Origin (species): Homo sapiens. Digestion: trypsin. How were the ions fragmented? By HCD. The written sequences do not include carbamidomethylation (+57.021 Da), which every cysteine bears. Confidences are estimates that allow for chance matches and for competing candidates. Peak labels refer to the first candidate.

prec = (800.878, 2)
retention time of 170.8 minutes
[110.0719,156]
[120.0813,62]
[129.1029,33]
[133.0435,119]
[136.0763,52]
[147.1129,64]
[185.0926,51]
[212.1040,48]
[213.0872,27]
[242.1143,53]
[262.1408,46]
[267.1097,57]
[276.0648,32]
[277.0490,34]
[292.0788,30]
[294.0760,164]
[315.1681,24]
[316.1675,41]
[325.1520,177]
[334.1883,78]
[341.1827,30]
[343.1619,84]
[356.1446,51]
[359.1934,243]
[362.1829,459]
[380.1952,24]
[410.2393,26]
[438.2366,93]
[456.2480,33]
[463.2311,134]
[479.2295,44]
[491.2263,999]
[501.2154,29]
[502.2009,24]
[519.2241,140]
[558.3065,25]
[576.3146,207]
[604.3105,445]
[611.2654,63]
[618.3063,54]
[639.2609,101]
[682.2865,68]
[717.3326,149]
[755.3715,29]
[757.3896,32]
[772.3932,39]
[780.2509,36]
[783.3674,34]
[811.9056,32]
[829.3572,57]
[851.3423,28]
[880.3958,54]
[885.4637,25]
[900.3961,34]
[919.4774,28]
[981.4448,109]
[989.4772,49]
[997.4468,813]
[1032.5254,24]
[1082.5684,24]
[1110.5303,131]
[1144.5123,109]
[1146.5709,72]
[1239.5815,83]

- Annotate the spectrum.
  y1 +K at 147.11 | y2 +D at 262.14 | y3 +P at 359.19 | y4 +C at 519.22 | y5 +Y at 682.29 | y6 +F at 829.36 | y7 +A at 900.40 | y8 +P at 997.45 | y9 +I at 1110.53 | y10 +E at 1239.58 | b3 +[Gln->pyro-Glu]-QLH at 362.18 | b4 +E at 491.23 | b5 +I at 604.31 | b7 +PA at 772.39 | b8 +F at 919.48 | y1-18 at 129.10 | y3-18 at 341.18 | y4-18 at 501.22 | y4-17 at 502.20 | b7-17 at 755.37 | a3 at 334.19 | a4 at 463.23 | a5 at 576.31 | int. PD-28 at 185.09 | int. PD at 213.09 | int. HE at 267.11 | int. PAF at 316.17 | int. LHE at 380.20 | int. PAFY at 479.23 | int. PAFYC at 639.26 | immonium H at 110.07 | immonium F at 120.08 | immonium C(cam) at 133.04 | immonium Y at 136.08

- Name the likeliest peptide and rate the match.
  [Gln->pyro-Glu]-QLHEIPAFYCPDK - 99%

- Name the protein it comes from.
  Protein FAM117B (FAM117B, Q6P1L5), residues 487 to 499.

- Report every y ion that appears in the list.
  y1, y2, y3, y4, y5, y6, y7, y8, y9 and y10.

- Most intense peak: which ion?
  The ion b4 gives the peak at m/z 491.2263; it corresponds to the first 4 residues (QLHE), charge 1+.